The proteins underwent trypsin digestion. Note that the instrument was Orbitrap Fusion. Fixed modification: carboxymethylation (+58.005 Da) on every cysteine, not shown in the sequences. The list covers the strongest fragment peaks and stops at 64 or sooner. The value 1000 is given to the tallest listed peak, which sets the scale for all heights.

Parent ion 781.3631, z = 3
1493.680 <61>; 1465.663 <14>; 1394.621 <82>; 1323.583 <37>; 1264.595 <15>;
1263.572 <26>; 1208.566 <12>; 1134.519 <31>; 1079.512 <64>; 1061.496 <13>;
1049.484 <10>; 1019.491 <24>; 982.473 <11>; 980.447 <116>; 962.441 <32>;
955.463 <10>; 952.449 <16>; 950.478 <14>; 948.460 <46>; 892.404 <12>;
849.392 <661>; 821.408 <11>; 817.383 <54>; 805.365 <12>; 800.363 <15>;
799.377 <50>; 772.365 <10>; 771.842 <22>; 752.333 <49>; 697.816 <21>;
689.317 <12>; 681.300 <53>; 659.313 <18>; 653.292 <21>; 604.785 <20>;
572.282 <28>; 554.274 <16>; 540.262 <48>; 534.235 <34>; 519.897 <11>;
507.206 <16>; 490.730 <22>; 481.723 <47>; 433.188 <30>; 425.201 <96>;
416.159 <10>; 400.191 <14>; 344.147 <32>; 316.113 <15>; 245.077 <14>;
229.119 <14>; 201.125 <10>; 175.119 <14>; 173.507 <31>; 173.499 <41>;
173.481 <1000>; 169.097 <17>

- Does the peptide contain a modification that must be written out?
  The answer is no.

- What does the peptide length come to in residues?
  The peptide has 21 residues.

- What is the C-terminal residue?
  R (arginine).

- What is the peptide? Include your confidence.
  HFSSLSGTYVEDAVPAFTPCR
Confidence: confident, 99%

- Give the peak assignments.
  y7 849.39
b9 980.45
y7(2+) 425.20
b13 1394.62
b10 1079.51
b14 1493.68
b8 817.38
y5 681.30
b8-H2O 799.38
y6 752.33
b10(2+) 540.26
b9-H2O(2+) 481.72
y8 948.46
b12 1323.58
y4 534.24
internal-VED 344.15
b9-H2O 962.44
y10 1134.52
y3 433.19
b5 572.28
y11 1263.57
y9 1019.49
b9(2+) 490.73
b13(2+) 697.82
b12-H2O(2+) 653.29
b11(2+) 604.79
b6 659.31
internal-PA 169.10
internal-YVED 507.21
a9 952.45
b5-H2O 554.27
internal-EDA 316.11
internal-VE 229.12
b8-H2O(2+) 400.19
y1 175.12
internal-ED 245.08
b10-H2O 1061.50
y14-NH3(2+) 805.37
b11 1208.57
y3-NH3 416.16
b18(2+) 955.46
internal-SL 201.13